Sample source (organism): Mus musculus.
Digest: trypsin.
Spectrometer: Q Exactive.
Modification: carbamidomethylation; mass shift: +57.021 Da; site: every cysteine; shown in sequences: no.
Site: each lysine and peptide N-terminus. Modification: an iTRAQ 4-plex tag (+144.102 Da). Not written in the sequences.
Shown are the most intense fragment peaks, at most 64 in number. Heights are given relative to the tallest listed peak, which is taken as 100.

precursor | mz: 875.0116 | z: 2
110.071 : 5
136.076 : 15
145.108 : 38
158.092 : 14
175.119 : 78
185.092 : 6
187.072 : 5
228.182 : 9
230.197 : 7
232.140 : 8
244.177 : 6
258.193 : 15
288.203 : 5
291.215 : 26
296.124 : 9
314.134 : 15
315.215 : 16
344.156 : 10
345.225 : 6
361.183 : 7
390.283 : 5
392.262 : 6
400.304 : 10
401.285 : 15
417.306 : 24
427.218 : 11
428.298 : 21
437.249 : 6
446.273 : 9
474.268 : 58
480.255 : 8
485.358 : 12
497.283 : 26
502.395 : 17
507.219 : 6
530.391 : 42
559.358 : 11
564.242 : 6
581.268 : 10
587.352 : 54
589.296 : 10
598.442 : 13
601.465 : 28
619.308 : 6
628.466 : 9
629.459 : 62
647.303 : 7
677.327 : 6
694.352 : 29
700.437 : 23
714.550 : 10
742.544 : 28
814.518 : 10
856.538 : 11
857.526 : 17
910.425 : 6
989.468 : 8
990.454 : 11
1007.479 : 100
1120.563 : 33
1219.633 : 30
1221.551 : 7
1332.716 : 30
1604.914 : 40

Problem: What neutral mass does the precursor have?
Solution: Subtract 1.00728 from the m/z and multiply the result by 2: 1748.009 Da.

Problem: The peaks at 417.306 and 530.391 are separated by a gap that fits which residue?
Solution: The distance between the peaks is 113.085, which fits the residue mass of leucine or isoleucine (L/I), 113.084.

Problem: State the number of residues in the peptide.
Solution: Peptide length = 13 residues.

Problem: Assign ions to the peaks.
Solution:
- y1+ +R, 175.119
- y3+ +GE, 361.183
- y5+ +GY, 581.268
- y6+ +L, 694.352
- y8+ +SE, 910.425
- y9+ +P, 1007.479
- y10+ +I, 1120.563
- y11+ +V, 1219.633
- y12+ +L, 1332.716
- b1+ +K, 417.306
- b2+ +L, 530.391
- b3+ +V, 629.459
- b4+ +I, 742.544
- y1-NH3+, 158.092
- y3-NH3+, 344.156
- y4-NH3+, 507.219
- y5-NH3+, 564.242
- y6-NH3+, 677.327
- y9-H2O+, 989.468
- y9-NH3+, 990.454
- a2+, 502.395
- a3+, 601.465
- a4+, 714.550
- PS internal, 185.092
- GE internal, 187.072
- PSE-H2O internal, 296.124
- PSE internal, 314.134
- IPSE internal, 427.218
- PSELGY internal, 647.303
- Imm-Y, 136.076
- intact tag, 145.108

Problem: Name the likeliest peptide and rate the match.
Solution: KLVIPSELGYGER (prob. 99%)